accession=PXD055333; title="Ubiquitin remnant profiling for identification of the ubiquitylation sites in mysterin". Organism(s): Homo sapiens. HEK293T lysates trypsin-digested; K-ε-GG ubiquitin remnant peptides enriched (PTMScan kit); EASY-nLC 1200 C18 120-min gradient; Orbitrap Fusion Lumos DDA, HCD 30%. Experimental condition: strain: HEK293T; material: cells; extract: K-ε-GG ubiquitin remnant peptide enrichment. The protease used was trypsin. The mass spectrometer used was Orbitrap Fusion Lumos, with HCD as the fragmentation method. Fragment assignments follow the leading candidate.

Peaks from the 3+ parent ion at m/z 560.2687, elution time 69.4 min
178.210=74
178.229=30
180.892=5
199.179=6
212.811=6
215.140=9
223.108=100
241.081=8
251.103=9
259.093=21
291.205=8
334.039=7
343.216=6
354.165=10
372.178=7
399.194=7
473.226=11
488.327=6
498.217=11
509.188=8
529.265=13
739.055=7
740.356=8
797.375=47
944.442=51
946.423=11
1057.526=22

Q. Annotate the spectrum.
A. 498.217 y3 +YC[+57.0215]R; 740.356 y4 +K[+114.0429]; 797.375 y5 +G; 399.194 y5++; 944.442 y6 +F; 1057.526 y7 +I; 529.265 y7++; 251.103 b2 +SY; 509.188 b4 +EE; 223.108 a2; 241.081 int(EE-H2O); 259.093 int(EE); 354.165 int(EEI-H2O); 372.178 int(EEI)

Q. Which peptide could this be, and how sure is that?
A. SYEEIIFGK[+114.0429]YC[+57.0215]R - 0.99

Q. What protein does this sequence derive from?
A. Transcription factor HIVEP2 (HIVEP2, P31629), residues 420 to 431.

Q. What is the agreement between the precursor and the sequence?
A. The m/z should be 560.2680 in theory, so the error is +1.3 ppm.